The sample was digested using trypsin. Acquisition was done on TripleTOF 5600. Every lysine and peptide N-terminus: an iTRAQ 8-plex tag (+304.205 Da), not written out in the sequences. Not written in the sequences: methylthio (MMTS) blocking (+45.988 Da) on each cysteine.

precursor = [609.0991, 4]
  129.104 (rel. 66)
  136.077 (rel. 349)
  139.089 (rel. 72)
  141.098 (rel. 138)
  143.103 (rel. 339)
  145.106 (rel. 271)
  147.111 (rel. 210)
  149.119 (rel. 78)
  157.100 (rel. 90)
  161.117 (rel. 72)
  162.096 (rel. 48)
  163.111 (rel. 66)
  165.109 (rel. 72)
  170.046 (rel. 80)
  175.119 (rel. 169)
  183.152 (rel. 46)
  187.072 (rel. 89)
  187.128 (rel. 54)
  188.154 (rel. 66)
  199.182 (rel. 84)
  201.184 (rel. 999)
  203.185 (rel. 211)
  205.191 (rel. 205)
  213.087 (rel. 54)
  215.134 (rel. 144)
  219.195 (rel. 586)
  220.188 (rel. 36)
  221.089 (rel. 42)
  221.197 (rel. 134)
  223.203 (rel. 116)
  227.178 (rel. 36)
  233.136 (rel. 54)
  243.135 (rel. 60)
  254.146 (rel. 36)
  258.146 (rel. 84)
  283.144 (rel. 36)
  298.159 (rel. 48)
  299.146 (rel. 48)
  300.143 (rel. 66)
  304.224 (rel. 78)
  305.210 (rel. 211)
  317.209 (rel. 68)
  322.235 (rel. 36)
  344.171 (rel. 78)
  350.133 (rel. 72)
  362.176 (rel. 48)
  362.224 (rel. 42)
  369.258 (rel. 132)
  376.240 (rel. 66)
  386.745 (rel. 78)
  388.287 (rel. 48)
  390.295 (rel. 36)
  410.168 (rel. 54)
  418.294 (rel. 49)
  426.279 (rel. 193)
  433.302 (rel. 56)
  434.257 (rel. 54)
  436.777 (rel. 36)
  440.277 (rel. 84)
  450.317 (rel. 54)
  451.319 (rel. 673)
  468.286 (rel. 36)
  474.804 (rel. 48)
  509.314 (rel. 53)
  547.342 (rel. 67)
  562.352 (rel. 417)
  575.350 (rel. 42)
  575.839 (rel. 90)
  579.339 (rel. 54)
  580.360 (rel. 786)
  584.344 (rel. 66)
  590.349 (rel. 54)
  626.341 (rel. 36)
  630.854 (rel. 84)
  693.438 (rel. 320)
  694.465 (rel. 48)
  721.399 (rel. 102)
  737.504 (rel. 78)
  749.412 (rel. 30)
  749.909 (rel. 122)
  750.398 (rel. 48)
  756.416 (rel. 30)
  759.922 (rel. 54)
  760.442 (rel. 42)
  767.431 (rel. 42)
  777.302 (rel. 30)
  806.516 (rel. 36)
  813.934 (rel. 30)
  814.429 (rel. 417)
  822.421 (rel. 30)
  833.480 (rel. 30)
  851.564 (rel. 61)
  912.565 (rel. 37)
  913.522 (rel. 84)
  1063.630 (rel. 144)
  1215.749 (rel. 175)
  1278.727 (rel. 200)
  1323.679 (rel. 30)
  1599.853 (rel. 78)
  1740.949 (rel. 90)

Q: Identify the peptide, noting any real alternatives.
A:
  KNPDSQYGELIEK (prob. 99%)

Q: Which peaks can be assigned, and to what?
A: 136.077: imm(Y), 305.210: tag ion, 350.133: int YGE, 369.258: b1^2+, 426.279: b2^2+, 451.319: y1, 468.286: y5^2+, 474.804: b3^2+, 562.352: y2-H2O, 575.839: b5^2+, 580.360: y2, 630.854: b6-H2O^2+, 693.438: y3, 721.399: b7^2+, 737.504: b1, 749.909: b8^2+, 806.516: y4, 814.429: b9^2+, 851.564: b2, 1063.630: b4, 1278.727: b6, 1740.949: b10

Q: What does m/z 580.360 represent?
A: The peak at m/z 580.360 belongs to y2, i.e. the last 2 residues (EK), charge 1+.

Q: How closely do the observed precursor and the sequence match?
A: From the calculated m/z, 609.0993, an error of -0.3 ppm follows.

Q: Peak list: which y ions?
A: y1, y2, y3, y4 and y5.